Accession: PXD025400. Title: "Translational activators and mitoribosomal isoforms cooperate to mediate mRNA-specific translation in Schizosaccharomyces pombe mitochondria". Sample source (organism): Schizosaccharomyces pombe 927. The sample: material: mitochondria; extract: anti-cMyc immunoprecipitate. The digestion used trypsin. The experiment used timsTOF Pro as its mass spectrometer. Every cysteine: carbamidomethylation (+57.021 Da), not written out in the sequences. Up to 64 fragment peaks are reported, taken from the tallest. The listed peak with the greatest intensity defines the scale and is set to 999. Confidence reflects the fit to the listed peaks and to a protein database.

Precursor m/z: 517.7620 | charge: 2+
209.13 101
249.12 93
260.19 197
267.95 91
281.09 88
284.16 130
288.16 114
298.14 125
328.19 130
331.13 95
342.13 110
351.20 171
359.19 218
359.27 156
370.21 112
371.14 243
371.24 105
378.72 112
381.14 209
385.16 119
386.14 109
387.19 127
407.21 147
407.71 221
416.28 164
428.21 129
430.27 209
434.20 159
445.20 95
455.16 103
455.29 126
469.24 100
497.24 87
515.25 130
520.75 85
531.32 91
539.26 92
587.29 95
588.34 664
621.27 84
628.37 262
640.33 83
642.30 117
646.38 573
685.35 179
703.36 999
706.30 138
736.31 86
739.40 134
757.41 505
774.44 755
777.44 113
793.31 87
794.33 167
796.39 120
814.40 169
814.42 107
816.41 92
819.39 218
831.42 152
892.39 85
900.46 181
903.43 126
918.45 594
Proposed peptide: EMQETGVIK
Chance of being right: 99%
Mods: none
Theoretical neutral mass: 1033.5114 Da
Precursor mass error: -1.9 ppm
Intensity explained: 25%
From protein: ATP synthase subunit beta, mitochondrial (atp2, P22068)
Order not shown by the fragments: E1-M2, E4-G6, I8-K9
Marked peaks:
ion	m/z
y7	774.44
y6	646.38
y7-NH3	757.41
y6-H2O	628.37
b3-H2O	371.14
y2	260.19
y3	359.27
internal ETGV	387.19
y7-H2O++	378.72